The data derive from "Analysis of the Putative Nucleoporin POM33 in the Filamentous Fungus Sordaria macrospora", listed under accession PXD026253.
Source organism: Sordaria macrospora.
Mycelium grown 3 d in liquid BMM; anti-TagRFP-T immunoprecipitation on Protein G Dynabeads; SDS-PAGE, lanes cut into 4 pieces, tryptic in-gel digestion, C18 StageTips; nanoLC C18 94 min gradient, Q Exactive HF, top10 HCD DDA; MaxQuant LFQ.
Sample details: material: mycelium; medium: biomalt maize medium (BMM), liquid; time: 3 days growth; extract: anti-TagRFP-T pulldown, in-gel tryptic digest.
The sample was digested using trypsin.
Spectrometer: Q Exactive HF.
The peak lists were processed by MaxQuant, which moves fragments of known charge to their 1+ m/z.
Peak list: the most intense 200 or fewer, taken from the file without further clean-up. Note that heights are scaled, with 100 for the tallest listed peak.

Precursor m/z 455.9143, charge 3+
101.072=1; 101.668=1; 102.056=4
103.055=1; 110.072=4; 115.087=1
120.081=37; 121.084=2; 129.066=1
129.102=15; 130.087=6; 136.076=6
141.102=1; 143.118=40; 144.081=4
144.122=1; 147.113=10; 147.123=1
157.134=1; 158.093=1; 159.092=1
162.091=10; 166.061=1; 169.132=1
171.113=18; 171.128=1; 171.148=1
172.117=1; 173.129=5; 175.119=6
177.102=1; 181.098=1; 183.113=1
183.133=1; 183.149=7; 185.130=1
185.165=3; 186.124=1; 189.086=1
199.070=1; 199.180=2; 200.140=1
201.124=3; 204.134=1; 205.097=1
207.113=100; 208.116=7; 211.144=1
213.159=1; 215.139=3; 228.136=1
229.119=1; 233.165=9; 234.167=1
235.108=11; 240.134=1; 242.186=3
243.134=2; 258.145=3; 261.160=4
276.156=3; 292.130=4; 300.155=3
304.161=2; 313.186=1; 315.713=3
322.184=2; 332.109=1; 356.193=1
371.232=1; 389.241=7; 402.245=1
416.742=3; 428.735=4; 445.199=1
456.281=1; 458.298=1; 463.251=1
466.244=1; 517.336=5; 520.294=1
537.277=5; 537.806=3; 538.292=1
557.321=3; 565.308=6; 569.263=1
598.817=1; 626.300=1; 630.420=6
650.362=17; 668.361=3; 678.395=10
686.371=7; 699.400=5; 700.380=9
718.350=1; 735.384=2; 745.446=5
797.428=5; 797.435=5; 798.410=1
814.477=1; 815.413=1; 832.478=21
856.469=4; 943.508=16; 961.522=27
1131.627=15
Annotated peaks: 147.113 (y1 +K) | 276.156 (y2 +E) | 389.241 (y3 +L) | 517.336 (y4 +K) | 630.420 (y5 +L) | 315.713 (y5++) | 745.446 (y6 +D) | 832.478 (y7 +S) | 416.742 (y7++) | 961.522 (y8 +E) | 537.806 (y9++ +L) | 1131.627 (y10 +G) | 235.108 (b2 +SF) | 292.130 (b3 +G) | 129.102 (y1-H2O) | 130.087 (y1-NH3) | 258.145 (y2-H2O) | 371.232 (y3-H2O) | 943.508 (y8-H2O) | 537.277 (b10-NH3++) | 207.113 (a2) | 143.118 (GL-CO internal) | 171.113 (GL internal) | 177.102 (FG-CO internal) | 201.124 (DL-CO internal) | 205.097 (FG internal) | 215.139 (LE-CO internal) | 229.119 (DL internal) | 242.186 (LK internal) | 243.134 (LE internal) | 300.155 (GLE internal) | 332.109 (ESD internal) | 102.056 (immonium E) | 120.081 (immonium F) | 121.084 (immonium F iso1) | 144.122 (GL-CO internal iso1) | 172.117 (GL internal iso1) | 208.116 (a2 iso1)
Call: SFGLESDLKLEK
Posterior probability: 0.99
PTMs: none
Molecular formula: C61H100N14O21
Mass error: +1.7 ppm
Share of listed intensity explained: 68%
Bonds covered: 10 of 11
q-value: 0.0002
Protein: Uncharacterized protein (SMACR_02233, A0A8S8ZGS4)
Position in protein: 89-100
Species: Sordaria macrospora
Neutral mass: 1364.721 Da